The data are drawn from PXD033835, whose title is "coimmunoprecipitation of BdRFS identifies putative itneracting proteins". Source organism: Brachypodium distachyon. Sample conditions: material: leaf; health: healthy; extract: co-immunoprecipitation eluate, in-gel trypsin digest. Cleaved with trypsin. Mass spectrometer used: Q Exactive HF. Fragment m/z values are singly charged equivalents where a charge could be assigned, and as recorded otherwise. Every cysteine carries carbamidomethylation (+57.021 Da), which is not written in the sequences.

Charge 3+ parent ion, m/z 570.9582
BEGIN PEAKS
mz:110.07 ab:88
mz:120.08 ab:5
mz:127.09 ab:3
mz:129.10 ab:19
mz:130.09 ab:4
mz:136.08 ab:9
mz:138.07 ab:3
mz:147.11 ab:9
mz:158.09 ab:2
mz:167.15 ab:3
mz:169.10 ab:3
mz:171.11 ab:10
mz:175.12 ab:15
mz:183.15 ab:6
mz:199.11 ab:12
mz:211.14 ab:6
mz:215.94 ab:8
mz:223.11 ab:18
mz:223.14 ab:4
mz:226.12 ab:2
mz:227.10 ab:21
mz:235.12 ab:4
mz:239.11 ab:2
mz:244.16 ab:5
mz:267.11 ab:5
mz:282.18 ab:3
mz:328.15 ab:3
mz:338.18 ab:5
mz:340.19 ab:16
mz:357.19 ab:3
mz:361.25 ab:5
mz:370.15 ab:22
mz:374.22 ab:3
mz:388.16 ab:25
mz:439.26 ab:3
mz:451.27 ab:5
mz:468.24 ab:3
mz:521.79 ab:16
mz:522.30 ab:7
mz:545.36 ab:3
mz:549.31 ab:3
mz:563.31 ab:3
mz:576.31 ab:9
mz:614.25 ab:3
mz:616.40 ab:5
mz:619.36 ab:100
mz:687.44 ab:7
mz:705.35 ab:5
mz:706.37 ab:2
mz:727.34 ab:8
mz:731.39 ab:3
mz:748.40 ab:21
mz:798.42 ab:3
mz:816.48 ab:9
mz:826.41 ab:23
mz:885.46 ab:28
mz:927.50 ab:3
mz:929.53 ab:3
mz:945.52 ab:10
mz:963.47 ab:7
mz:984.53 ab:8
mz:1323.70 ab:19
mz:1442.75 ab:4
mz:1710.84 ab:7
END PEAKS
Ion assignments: [(175.12, "y(1)+ +R"), (338.18, "y(2)+ +Y"), (451.27, "y(3)+ +I"), (522.30, "y(4)+ +A"), (619.36, "y(5)+ +P"), (748.40, "y(6)+ +E"), (885.46, "y(7)+ +H"), (984.53, "y(8)+ +V"), (549.31, "y(9)++ +I"), (1323.70, "y(11)+ +PE"), (388.16, "b(3)+ +SYH"), (614.25, "b(5)+ +PE"), (727.34, "b(6)+ +I"), (826.41, "b(7)+ +V"), (963.47, "b(8)+ +H"), (158.09, "y(1)-NH3+"), (1442.75, "y(12)-H2O+"), (370.15, "b(3)-H2O+"), (223.11, "a(2)+"), (169.10, "internal-PA"), (199.11, "internal-PE-CO"), (227.10, "internal-PE"), (235.12, "internal-HP"), (239.11, "internal-HE-CO"), (267.11, "internal-HE"), (282.18, "internal-PAI"), (340.19, "internal-PEI"), (439.26, "internal-PEIV"), (576.31, "internal-PEIVH"), (110.07, "imm H"), (136.08, "imm Y")]
Likeliest peptide: SYHPEIVHEPAIYR (99%)
Modified residues: none | Error: +0.1 ppm | Intensity explained: 73% | Cleavages seen: 10 of 13 | Organism: Brachypodium distachyon | Measured neutral mass: 1709.853 Da | Order taken from the database: S1-H3, P4-E5